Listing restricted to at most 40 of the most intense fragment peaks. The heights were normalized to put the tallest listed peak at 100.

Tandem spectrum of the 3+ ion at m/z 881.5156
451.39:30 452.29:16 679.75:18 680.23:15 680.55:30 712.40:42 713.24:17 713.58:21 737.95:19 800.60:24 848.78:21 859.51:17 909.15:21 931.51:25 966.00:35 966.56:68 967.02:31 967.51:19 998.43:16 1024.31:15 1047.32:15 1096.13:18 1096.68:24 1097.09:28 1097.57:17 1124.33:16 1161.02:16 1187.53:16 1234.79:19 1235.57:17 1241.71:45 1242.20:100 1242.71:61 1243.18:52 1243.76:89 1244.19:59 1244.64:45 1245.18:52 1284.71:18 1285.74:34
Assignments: 451.39 is y(1) +K(+304.21), 680.23 is y(6)++, 1096.13 is y(14)++, 1284.71 is b(9), 859.51 is b(10)++ +K(+304.21), 1097.09 is b(14)++, 712.40 is y(3) or b(3), 966.00 is y(12)++ or b(12)++
Potential peptides:
- (+304.21)-FFLSSGLIDK(+304.21)VDNFK(+304.21) (prob. 90%)
Elemental formula: C106[13C]21H199N21[15N]6O32; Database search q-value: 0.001; Source protein: Transmembrane protein 43 (TMEM43, Q9BTV4); Location: 190-204; Protein's organism: Homo sapiens

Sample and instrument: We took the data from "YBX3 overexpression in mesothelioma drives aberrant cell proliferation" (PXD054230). Sample species: Homo sapiens. OOPS (AGPC phase partition) interfaces and inputs solubilised in RapiGest, reduced, alkylated, trypsin digested, TMTpro labelled, high-pH reverse-phase fractionated; nano-LC C18 on Orbitrap Eclipse, DDA with TMT MS2/MS3. Experimental condition: material: cultured cells; mixed conditions: mesothelioma patient-derived cell lines 7T, 8T, 13T and healthy primary control cells. Protease: trypsin. Fragmentation | CID. MS2 resolution: low (0.5 m/z tolerance).